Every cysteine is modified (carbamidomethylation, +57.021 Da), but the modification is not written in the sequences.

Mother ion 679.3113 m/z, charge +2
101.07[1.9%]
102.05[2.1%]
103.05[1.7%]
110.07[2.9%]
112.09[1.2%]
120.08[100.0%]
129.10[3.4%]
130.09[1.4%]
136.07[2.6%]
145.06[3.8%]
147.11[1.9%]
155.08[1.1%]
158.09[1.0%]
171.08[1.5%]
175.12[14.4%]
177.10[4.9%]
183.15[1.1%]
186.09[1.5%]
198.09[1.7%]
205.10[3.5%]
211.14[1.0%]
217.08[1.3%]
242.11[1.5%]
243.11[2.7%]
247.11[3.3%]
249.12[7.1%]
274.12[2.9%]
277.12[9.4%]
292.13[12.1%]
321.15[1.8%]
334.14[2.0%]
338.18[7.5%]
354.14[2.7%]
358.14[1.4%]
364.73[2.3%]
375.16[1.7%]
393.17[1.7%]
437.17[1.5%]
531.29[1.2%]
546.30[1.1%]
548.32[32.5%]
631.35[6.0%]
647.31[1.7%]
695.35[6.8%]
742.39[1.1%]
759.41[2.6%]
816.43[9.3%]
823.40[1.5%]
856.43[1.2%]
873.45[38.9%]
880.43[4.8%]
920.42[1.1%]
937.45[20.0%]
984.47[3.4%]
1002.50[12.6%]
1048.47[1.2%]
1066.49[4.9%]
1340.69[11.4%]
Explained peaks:
* 175.12 = y1
* 338.18 = y2
* 548.32 = y4
* 695.35 = y5
* 880.43 = y7
* 937.45 = y8
* 1066.49 = y9
* 145.06 = b2
* 292.13 = b3
* 158.09 = y1-NH3
* 321.15 = y2-NH3
* 531.29 = y4-NH3
* 631.35 = y5-CH4SO
* 759.41 = y6-CH4SO
* 816.43 = y7-CH4SO
* 873.45 = y8-CH4SO
* 920.42 = y8-NH3
* 1002.50 = y9-CH4SO
* 274.12 = b3-H2O
* 647.31 = precursor-CH4SO++
* 177.10 = internal GF-CO
* 183.15 = internal PL-CO
* 186.09 = internal GQ
* 205.10 = internal GF
* 211.14 = internal PL
* 243.11 = internal GGQ
* 249.12 = internal FE-CO
* 277.12 = internal FE
* 334.14 = internal GFE
* 101.07 = imm. Q
* 102.05 = imm. E
* 112.09 = imm. R-NH3
* 120.08 = imm. F
* 136.07 = imm. Y
Possible sequences:
* SGFEGGQM[+15.9949]PLYR: 99%
Mods: oxidation on M8
Chemical formula: C59H88N16O19S
Bonds covered: 8 of 11
Precursor neutral mass: 1356.608 Da
Order not fixed by the main ion series: S1-G2, G6-Q7, P9-L10

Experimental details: Proteins were cut into peptides with trypsin. Instrument used: Q Exactive. Multiply charged fragments may be listed at their singly charged m/z, since the data were charge-deconvoluted.